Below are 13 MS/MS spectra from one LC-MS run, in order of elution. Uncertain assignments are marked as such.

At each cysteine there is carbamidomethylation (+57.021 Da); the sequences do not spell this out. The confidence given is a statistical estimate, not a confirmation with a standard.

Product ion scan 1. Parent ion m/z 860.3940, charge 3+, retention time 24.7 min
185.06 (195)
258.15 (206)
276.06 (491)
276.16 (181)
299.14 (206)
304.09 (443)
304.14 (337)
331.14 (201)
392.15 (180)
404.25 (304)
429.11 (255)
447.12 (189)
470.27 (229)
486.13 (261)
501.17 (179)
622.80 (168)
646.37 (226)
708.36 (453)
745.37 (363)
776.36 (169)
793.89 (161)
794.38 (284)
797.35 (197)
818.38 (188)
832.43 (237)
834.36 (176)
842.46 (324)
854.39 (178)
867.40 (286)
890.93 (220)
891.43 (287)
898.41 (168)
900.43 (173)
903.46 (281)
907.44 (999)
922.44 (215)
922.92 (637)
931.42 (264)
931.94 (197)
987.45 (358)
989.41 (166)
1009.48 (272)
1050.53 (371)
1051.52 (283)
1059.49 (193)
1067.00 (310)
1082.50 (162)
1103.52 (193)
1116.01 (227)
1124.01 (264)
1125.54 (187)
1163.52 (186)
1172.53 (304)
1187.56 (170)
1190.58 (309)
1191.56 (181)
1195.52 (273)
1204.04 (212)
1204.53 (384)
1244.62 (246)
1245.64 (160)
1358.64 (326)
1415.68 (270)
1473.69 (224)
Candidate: AVCDN[+0.9840]GVQM[+15.9949]IDNGHFAADEIKEK as its M+1 isotope (0.80); else AVCDNGVQM[+15.9949]IDNGHFAADEIKEK as its M+2 isotope (0.10)
Either deamidation, or the instrument picked a heavier isotope.
Ion assignments for the leading candidate:
m/z 258.15: y2-H2O
m/z 276.16: y2
m/z 331.14: b3
m/z 404.25: y3
m/z 622.80: y11²⁺
m/z 646.37: y5
m/z 793.89: y14²⁺
m/z 832.43: y7
m/z 854.39: precursor-NH3³⁺
m/z 867.40: y15²⁺
m/z 903.46: y8
m/z 922.44: y16-H2O²⁺
m/z 922.92: y16-NH3²⁺
m/z 931.42: y16²⁺
m/z 1009.48: y18²⁺
m/z 1050.53: y9
m/z 1067.00: y19²⁺
m/z 1116.01: y20-NH3²⁺
m/z 1195.52: y21-H2O²⁺
m/z 1204.53: y21²⁺
m/z 1244.62: y11
m/z 1358.64: y12
m/z 1473.69: y13

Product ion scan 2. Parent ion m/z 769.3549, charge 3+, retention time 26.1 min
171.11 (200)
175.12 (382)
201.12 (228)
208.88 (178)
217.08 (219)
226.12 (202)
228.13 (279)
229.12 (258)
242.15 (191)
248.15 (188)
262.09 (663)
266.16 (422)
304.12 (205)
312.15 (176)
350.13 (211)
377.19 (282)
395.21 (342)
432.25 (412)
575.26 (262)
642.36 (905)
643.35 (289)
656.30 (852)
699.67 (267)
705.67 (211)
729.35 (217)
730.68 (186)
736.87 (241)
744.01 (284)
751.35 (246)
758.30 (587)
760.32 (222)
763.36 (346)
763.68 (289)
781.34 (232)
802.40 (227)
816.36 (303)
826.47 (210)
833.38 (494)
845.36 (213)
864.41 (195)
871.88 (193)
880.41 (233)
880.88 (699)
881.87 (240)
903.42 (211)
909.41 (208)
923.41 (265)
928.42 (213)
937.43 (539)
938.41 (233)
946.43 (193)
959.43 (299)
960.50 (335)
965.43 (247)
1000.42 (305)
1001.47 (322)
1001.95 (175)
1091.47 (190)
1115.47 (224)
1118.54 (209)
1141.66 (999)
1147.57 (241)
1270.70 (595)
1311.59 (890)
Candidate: TCLGLEYGVPVDNKPGCHCK as its M+2 isotope (0.70); else other (0.30)
Ion assignments:
m/z 262.09: b2
m/z 656.30: y11²⁺
m/z 758.30: y6
m/z 871.88: y15-NH3²⁺
m/z 880.41: y15²⁺
m/z 928.42: y16-NH3²⁺
m/z 1115.47: y9
m/z 1311.59: y11

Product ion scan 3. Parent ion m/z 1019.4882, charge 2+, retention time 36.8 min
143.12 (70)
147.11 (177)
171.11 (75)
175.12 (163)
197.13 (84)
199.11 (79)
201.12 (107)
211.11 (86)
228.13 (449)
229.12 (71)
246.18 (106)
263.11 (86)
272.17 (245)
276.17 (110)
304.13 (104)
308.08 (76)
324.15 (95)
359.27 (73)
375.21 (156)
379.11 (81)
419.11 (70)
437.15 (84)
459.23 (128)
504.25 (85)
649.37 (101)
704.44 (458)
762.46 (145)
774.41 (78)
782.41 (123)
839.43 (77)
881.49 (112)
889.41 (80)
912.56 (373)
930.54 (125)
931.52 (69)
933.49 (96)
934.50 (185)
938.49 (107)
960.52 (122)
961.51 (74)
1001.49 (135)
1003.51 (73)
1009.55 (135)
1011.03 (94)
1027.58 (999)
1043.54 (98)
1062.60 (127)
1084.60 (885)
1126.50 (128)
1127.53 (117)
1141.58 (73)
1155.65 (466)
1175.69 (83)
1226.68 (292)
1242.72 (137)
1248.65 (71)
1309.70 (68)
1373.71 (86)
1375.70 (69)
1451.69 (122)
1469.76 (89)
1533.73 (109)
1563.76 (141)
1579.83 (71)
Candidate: VQFECM[+15.9949]AAGPPEPTFLVK as its M+1 isotope (0.99)
Share of listed intensity explained: 52%; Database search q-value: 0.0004; Order not shown by the fragments: V1-Q2, P11-E12, P13-F15
Ion assignments:
m/z 147.11: y1
m/z 171.11: PT-CO internal
m/z 199.11: PT internal
m/z 211.11: b2-NH3
m/z 228.13: b2
m/z 246.18: y2
m/z 308.08: CM[+15.9949] internal
m/z 324.15: PPE internal
m/z 359.27: y3
m/z 375.21: b3
m/z 379.11: CM[+15.9949]A internal
m/z 437.15: FEC internal
m/z 504.25: b4
m/z 704.44: y6
m/z 930.54: y8
m/z 1027.58: y9
m/z 1084.60: y10
m/z 1155.65: y11
m/z 1226.68: y12
m/z 1373.71: y13
m/z 1469.76: y14-CH4SO
m/z 1533.73: y14

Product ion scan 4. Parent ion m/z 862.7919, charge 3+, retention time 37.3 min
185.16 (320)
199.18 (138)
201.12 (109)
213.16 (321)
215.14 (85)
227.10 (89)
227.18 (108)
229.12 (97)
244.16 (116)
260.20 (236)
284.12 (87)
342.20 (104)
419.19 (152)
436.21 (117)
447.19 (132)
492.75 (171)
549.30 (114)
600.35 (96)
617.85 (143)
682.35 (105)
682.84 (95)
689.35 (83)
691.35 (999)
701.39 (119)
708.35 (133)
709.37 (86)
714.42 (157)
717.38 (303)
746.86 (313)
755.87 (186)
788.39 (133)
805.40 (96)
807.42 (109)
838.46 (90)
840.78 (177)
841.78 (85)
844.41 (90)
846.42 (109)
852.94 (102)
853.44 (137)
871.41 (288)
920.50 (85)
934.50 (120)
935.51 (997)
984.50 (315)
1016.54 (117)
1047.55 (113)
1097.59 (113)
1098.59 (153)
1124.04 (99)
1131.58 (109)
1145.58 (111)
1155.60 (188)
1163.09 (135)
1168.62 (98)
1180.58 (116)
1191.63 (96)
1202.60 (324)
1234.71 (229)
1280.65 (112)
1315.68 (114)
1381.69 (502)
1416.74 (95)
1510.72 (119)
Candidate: M[+15.9949]RYVAAYLLATLGGNKEPSASDIK as its M+2 isotope (0.90)
Share of listed intensity explained: 31%; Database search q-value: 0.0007; Order not shown by the fragments: M1-A6, G14-K16, P18-D22, I23-K24
Ion assignments:
m/z 260.20: y2
m/z 436.21: b7²⁺
m/z 492.75: b8²⁺
m/z 549.30: b9²⁺
m/z 708.35: b6
m/z 717.38: y7
m/z 807.42: b7-CH4SO
m/z 840.78: precursor-CH4SO³⁺
m/z 846.42: y8
m/z 871.41: b7
m/z 920.50: b8-CH4SO
m/z 934.50: b17²⁺
m/z 984.50: b8
m/z 1097.59: b9
m/z 1098.59: b9 M+1
m/z 1145.58: y11
m/z 1163.09: b22²⁺
m/z 1168.62: b10
m/z 1202.60: y12
m/z 1315.68: y13
m/z 1416.74: y14

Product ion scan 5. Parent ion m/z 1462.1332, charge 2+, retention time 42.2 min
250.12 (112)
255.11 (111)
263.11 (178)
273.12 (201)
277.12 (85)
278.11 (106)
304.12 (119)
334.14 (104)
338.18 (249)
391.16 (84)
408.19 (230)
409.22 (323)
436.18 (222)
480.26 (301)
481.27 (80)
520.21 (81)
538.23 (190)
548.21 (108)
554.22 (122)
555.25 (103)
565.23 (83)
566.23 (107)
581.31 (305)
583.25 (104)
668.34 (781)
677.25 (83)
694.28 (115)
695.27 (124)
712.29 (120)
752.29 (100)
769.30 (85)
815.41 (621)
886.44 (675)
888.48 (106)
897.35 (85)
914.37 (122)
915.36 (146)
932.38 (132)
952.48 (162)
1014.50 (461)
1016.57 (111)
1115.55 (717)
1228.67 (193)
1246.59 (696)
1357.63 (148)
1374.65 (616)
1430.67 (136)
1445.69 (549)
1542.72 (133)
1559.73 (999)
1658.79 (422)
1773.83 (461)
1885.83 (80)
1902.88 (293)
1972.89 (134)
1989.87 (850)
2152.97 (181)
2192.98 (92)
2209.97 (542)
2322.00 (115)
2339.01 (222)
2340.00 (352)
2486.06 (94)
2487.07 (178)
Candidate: GTNYFEGYSEDVNAQMTQAFSTAAYR as its M+2 isotope (0.99)
Share of listed intensity explained: 86%; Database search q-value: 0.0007; Order not shown by the fragments: G1-N3, Y25-R26
Ion assignments:
m/z 250.12: NY-CO internal
m/z 255.11: b3-H2O
m/z 273.12: b3
m/z 277.12: FE internal
m/z 278.11: NY internal
m/z 334.14: FEG internal
m/z 338.18: y2
m/z 408.19: a4
m/z 409.22: y3
m/z 436.18: b4
m/z 480.26: y4
m/z 554.22: NYFE internal
m/z 566.23: b5-NH3
m/z 581.31: y5
m/z 583.25: b5
m/z 668.34: y6
m/z 694.28: b6-H2O
m/z 695.27: b6-NH3
m/z 712.29: b6
m/z 752.29: b7-NH3
m/z 815.41: y7
m/z 886.44: y8
m/z 914.37: b8-H2O
m/z 915.36: b8-NH3
m/z 932.38: b8
m/z 1014.50: y9
m/z 1115.55: y10
m/z 1246.59: y11
m/z 1357.63: y12-NH3
m/z 1374.65: y12
m/z 1445.69: y13
m/z 1542.72: y14-NH3
m/z 1559.73: y14
m/z 1658.79: y15
m/z 1773.83: y16
m/z 1885.83: y17-NH3
m/z 1902.88: y17
m/z 1972.89: y18-NH3
m/z 1989.87: y18
m/z 2152.97: y19
m/z 2192.98: y20-NH3
m/z 2209.97: y20
m/z 2322.00: y21-NH3
m/z 2339.01: y21
m/z 2340.00: y21 M+1

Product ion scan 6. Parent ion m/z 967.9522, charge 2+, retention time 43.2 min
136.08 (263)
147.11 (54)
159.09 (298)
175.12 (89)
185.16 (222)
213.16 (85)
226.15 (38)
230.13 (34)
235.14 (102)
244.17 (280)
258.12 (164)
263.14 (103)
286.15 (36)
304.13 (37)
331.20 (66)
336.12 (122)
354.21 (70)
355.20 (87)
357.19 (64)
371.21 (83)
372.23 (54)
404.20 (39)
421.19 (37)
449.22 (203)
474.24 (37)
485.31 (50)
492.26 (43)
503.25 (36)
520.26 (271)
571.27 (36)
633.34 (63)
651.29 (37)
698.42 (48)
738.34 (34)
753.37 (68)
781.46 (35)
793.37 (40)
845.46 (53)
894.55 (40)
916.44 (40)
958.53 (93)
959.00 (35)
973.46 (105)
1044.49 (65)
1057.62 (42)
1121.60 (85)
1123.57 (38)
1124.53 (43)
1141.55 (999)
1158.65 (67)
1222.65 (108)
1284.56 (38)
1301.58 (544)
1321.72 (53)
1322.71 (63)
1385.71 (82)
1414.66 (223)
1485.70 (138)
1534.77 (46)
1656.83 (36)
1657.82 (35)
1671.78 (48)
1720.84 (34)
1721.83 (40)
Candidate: YVWALCPAGYYMQGVR as its M+1 isotope (0.99)
Share of listed intensity explained: 65%; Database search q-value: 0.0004; Order not shown by the fragments: Y1-V2, Y11-Q13, G14-V15
Ion assignments:
m/z 136.08: immonium Y
m/z 159.09: immonium W
m/z 175.12: y1
m/z 230.13: WA-CO internal
m/z 235.14: a2
m/z 258.12: WA internal
m/z 263.14: b2
m/z 286.15: VW internal
m/z 331.20: y3
m/z 357.19: VWA internal
m/z 371.21: WAL internal
m/z 449.22: b3
m/z 492.26: a4
m/z 520.26: b4
m/z 571.27: y10²⁺
m/z 633.34: b5
m/z 651.29: y11²⁺
m/z 753.37: y6
m/z 793.37: b6
m/z 916.44: y7
m/z 973.46: y8
m/z 1044.49: y9
m/z 1124.53: y10-NH3
m/z 1141.55: y10
m/z 1284.56: y11-NH3
m/z 1301.58: y11
m/z 1414.66: y12
m/z 1485.70: y13
m/z 1671.78: y14

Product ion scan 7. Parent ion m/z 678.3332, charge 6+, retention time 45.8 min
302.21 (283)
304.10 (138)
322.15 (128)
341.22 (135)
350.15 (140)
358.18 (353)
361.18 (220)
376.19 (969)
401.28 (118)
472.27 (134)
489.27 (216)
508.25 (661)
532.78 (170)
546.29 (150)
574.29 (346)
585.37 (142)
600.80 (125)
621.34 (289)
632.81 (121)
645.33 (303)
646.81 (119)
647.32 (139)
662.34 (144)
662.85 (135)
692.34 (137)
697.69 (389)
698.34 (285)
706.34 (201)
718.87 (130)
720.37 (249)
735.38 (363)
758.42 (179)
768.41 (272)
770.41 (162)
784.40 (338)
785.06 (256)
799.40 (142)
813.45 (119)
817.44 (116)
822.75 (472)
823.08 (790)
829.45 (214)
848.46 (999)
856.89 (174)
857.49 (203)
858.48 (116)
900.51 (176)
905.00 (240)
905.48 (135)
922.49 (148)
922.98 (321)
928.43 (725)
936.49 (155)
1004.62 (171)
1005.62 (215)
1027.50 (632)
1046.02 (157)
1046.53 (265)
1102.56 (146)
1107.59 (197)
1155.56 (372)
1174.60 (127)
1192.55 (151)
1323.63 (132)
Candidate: NPVTHLKDPDM[+15.9949]FWDFITLRPETTHQVCFLFADR as its M+2 isotope (0.85); else other (0.15)
Share of listed intensity explained: 49%; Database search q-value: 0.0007; Order not shown by the fragments: N1-D8, P9-M11, T17-T23, A31-R33
Ion assignments:
m/z 361.18: y3
m/z 376.19: y6-NH3²⁺
m/z 508.25: y4
m/z 621.34: y5
m/z 632.81: b11²⁺
m/z 645.33: b6-NH3
m/z 646.81: y10²⁺
m/z 697.69: y17³⁺
m/z 706.34: b12²⁺
m/z 735.38: y18³⁺
m/z 768.41: y6
m/z 784.40: y19³⁺
m/z 822.75: y20³⁺
m/z 823.08: y20³⁺ M+1
m/z 856.89: b14²⁺
m/z 905.48: b8
m/z 928.43: y7
m/z 1027.50: y8
m/z 1046.02: y17²⁺
m/z 1046.53: y17²⁺ M+1
m/z 1102.56: y18²⁺
m/z 1155.56: y9

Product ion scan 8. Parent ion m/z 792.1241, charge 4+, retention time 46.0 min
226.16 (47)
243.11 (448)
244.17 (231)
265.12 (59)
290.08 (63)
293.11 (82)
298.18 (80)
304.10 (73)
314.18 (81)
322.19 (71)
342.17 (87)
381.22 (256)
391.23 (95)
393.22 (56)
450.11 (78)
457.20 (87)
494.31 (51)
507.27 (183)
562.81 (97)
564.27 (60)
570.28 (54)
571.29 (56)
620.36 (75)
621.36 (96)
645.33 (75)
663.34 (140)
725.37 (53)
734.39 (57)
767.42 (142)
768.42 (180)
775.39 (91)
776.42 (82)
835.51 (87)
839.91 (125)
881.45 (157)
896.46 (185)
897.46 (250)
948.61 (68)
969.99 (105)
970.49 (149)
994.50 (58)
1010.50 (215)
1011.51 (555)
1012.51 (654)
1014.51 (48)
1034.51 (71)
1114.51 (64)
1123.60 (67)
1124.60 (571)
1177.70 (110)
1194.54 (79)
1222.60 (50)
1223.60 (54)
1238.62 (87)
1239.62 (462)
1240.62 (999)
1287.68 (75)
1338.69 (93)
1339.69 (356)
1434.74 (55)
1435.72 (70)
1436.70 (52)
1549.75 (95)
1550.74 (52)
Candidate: VLYESAICCEFLEDFYPEKEHLFPK as its M+2 isotope (0.99)
Share of listed intensity explained: 25%; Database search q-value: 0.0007; Order not shown by the fragments: V1-A6, P17-L22, P24-K25
Ion assignments:
m/z 226.16: y2-H2O
m/z 244.17: y2
m/z 391.23: y3
m/z 450.11: CCE internal
m/z 562.81: y9²⁺
m/z 645.33: b6-H2O
m/z 663.34: b6
m/z 734.39: PEKEHL internal
m/z 775.39: y12²⁺
m/z 776.42: b7
m/z 839.91: y13²⁺
m/z 896.46: y14²⁺
m/z 969.99: y15²⁺
m/z 970.49: y15²⁺ M+1
m/z 1034.51: y16²⁺
m/z 1124.60: y9
m/z 1194.54: y18²⁺
m/z 1287.68: y10
m/z 1434.74: y11

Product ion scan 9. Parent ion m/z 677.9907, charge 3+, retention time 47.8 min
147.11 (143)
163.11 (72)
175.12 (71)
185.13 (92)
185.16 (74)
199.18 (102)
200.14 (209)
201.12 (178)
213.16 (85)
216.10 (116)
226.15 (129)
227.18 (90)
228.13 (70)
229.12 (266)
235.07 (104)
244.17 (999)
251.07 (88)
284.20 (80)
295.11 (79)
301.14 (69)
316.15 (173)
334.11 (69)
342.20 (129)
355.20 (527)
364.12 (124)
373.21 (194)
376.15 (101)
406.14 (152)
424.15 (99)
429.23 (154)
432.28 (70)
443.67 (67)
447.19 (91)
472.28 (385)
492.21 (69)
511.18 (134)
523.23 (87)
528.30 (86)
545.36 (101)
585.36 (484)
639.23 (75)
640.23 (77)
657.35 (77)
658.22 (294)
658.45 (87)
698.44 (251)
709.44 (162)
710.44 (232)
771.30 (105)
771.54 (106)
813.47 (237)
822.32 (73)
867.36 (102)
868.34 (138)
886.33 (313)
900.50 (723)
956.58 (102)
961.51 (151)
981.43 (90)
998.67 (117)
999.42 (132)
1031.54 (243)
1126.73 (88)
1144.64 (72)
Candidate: SM[+15.9949]EYMIDLMSDIIVEPK as its M+2 isotope (0.90); else SMEYM[+15.9949]IDLMSDIIVEPK as its M+2 isotope (0.05)
The doubt is over which residue is modified.
Share of listed intensity explained: 70%; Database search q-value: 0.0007; Order not shown by the fragments: S1-M2, Y4-M5
Ion assignments for the leading candidate:
m/z 147.11: y1
m/z 185.16: IV-CO internal
m/z 199.18: II-CO internal
m/z 201.12: ID-CO internal
m/z 213.16: IV internal
m/z 226.15: y2-H2O
m/z 227.18: II internal
m/z 229.12: ID internal
m/z 235.07: b2
m/z 244.17: y2
m/z 295.11: YM internal
m/z 316.15: SDI internal
m/z 334.11: MSD internal
m/z 342.20: IDL internal
m/z 355.20: y3-H2O
m/z 364.12: b3
m/z 373.21: y3
m/z 406.14: EYM-H2O internal
m/z 424.15: EYM internal
m/z 429.23: SDII internal
m/z 447.19: DLMS internal
m/z 472.28: y4
m/z 523.23: YMID internal
m/z 585.36: y5
m/z 658.22: b5
m/z 698.44: y6
m/z 771.30: b6
m/z 813.47: y7
m/z 886.33: b7
m/z 900.50: y8
m/z 999.42: b8
m/z 1031.54: y9
m/z 1144.64: y10

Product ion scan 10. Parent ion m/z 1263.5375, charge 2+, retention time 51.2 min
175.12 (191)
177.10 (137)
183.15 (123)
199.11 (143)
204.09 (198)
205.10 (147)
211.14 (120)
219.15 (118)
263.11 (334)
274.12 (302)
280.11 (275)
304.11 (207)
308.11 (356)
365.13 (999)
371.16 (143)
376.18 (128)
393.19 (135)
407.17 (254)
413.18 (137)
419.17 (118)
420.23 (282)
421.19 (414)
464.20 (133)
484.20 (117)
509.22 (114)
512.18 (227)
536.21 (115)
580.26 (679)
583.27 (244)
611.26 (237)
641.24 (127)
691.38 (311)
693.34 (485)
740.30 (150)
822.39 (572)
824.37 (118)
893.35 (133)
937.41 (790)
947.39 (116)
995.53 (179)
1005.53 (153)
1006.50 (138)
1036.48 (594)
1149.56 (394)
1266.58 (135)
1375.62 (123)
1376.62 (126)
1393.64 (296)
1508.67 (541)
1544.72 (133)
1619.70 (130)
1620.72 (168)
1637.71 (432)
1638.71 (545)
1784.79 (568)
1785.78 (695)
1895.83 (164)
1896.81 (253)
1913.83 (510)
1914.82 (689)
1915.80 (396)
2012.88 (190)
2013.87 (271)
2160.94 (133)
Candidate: GFCFVEFEDEDIVDELCCIK as its M+2 isotope (0.75); else GFCFVEFEDEDIVDELCCLK as its M+2 isotope (0.20)
These differ only by I and L, which have the same mass.
Ion assignments for the leading candidate:
m/z 177.10: a2
m/z 205.10: b2
m/z 274.12: LC internal
m/z 280.11: FC-CO internal
m/z 308.11: FC internal
m/z 365.13: b3
m/z 407.17: CFV internal
m/z 420.23: y3
m/z 536.21: CFVE internal
m/z 580.26: y4
m/z 583.27: a5
m/z 611.26: b5
m/z 693.34: y5
m/z 740.30: b6
m/z 822.39: y6
m/z 937.41: y7
m/z 1036.48: y8
m/z 1149.56: y9
m/z 1375.62: y11-H2O
m/z 1376.62: y11-NH3
m/z 1393.64: y11
m/z 1508.67: y12
m/z 1619.70: y13-H2O
m/z 1620.72: y13-H2O M+1
m/z 1637.71: y13
m/z 1638.71: y13 M+1
m/z 1784.79: y14
m/z 1785.78: y14 M+1
m/z 1895.83: y15-H2O
m/z 1896.81: y15-NH3
m/z 1913.83: y15
m/z 1914.82: y15 M+1
m/z 2012.88: y16
m/z 2013.87: y16 M+1

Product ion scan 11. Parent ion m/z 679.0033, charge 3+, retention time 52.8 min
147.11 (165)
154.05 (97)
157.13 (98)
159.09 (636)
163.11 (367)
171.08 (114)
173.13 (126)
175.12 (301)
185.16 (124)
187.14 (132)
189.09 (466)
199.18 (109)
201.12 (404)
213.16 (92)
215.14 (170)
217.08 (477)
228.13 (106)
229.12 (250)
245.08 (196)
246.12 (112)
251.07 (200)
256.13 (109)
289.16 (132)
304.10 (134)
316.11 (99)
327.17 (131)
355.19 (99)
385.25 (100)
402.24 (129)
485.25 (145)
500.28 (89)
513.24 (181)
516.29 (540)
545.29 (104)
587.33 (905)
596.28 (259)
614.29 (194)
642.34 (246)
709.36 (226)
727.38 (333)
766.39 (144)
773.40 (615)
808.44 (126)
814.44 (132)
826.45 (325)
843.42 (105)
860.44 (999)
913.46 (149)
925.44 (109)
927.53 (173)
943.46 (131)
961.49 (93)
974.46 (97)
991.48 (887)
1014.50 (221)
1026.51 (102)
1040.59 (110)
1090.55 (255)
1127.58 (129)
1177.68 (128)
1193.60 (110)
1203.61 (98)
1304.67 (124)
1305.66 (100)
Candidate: SEPGTAWTLVMSWANINR as its M+2 isotope (0.99)
Share of listed intensity explained: 58%; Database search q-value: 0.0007; Order not shown by the fragments: S1-E2, P3-W7
Ion assignments:
m/z 159.09: immonium W
m/z 175.12: y1
m/z 185.16: LV-CO internal
m/z 187.14: TL-CO internal
m/z 189.09: a2
m/z 213.16: LV internal
m/z 215.14: TL internal
m/z 217.08: b2
m/z 228.13: NI internal
m/z 256.13: PGT internal
m/z 289.16: y2
m/z 327.17: PGTA internal
m/z 402.24: y3
m/z 485.25: WANI internal
m/z 513.24: PGTAW internal
m/z 516.29: y4
m/z 587.33: y5
m/z 614.29: PGTAWT internal
m/z 773.40: y6
m/z 843.42: y7-NH3
m/z 860.44: y7
m/z 925.44: b9-H2O
m/z 943.46: b9
m/z 974.46: y8-NH3
m/z 991.48: y8
m/z 1090.55: y9
m/z 1203.61: y10
m/z 1304.67: y11

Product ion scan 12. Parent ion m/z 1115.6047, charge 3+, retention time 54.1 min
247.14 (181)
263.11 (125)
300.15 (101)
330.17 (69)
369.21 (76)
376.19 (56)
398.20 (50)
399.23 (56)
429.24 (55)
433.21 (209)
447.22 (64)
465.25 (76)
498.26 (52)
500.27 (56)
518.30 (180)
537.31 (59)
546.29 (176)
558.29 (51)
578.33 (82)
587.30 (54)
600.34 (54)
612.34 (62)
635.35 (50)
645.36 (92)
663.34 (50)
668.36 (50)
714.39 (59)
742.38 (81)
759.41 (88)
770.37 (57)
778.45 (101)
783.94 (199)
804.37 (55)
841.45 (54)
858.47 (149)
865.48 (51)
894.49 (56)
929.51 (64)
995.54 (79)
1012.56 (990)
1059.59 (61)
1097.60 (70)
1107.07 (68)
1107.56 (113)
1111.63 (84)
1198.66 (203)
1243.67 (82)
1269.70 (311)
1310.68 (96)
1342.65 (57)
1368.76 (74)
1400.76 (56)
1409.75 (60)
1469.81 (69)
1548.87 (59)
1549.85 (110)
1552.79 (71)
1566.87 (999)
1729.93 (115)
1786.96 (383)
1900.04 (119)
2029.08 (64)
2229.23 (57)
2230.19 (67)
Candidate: FVEGIVNVASVSLEIGYPTVASVPHSIINGFK as its M+1 isotope (0.99)
Share of listed intensity explained: 78%; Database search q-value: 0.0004; Order not shown by the fragments: F1-V2, S10-L13, P24-H25, S26-I27, N29-K32
Ion assignments:
m/z 247.14: b2
m/z 300.15: EGI internal
m/z 330.17: SLE internal
m/z 369.21: PTVA internal
m/z 376.19: b3
m/z 399.23: VEGI internal
m/z 429.24: VSLE internal
m/z 433.21: b4
m/z 465.25: y4
m/z 518.30: a5
m/z 546.29: b5
m/z 578.33: y5
m/z 635.35: y12²⁺
m/z 645.36: b6
m/z 742.38: b7-NH3
m/z 759.41: b7
m/z 778.45: y7
m/z 783.94: y15²⁺
m/z 841.45: b8-NH3
m/z 858.47: b8
m/z 865.48: y16²⁺
m/z 929.51: b9
m/z 995.54: y9-NH3
m/z 1012.56: y9
m/z 1097.60: b11-H2O
m/z 1111.63: y10
m/z 1198.66: y11
m/z 1243.67: y24²⁺
m/z 1269.70: y12
m/z 1368.76: y13
m/z 1469.81: y14
m/z 1548.87: y15-H2O
m/z 1549.85: y15-NH3
m/z 1566.87: y15
m/z 1729.93: y16
m/z 1786.96: y17
m/z 1900.04: y18
m/z 2029.08: y19

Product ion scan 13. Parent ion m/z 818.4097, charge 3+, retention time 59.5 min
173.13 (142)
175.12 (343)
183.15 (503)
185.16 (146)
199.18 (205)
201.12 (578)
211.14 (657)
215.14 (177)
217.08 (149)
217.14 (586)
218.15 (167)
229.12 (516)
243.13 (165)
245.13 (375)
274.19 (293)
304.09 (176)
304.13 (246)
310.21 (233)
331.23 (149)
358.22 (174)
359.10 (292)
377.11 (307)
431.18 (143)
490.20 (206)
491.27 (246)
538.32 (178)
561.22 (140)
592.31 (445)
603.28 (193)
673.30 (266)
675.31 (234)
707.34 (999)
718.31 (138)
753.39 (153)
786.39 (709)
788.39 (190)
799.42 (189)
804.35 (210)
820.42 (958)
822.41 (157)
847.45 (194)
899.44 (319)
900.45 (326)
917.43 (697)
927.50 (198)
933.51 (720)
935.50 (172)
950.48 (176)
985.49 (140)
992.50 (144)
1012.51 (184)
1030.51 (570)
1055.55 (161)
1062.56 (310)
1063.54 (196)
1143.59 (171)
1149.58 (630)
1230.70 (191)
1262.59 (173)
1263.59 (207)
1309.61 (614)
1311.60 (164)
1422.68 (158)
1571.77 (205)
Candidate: MLLSDDLELICSELLDTCLAK as its M+1 isotope (0.99)
Share of listed intensity explained: 57%; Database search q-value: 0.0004; Order not shown by the fragments: M1-L2, S4-D6, A20-K21
Ion assignments:
m/z 201.12: y2-NH3
m/z 215.14: LE-CO internal
m/z 217.08: SE internal
m/z 217.14: a2
m/z 218.15: y2
m/z 229.12: DL internal
m/z 243.13: LE internal
m/z 245.13: b2
m/z 331.23: y3
m/z 358.22: b3
m/z 359.10: CSE-H2O internal
m/z 377.11: CSE internal
m/z 431.18: LSDD internal
m/z 490.20: ICSE internal
m/z 491.27: y4
m/z 592.31: y5
m/z 675.31: b6
m/z 707.34: y6
m/z 788.39: b7
m/z 820.42: y7
m/z 917.43: b8
m/z 933.51: y8
m/z 1012.51: b9-H2O
m/z 1030.51: b9
m/z 1062.56: y9
m/z 1143.59: b10
m/z 1149.58: y10
m/z 1309.61: y11

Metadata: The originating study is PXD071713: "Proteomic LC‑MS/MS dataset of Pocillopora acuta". Material from Pocillopora acuta was analysed. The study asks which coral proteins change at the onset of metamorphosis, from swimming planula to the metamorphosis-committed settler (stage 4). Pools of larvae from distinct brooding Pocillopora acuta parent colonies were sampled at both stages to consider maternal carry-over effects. Recorded for this sample: material: whole larvae (pool of 10); time: stage 4 settler. Proteolytic enzyme: trypsin. Acquisition details: instrument Q Exactive HF, fragmentation HCD.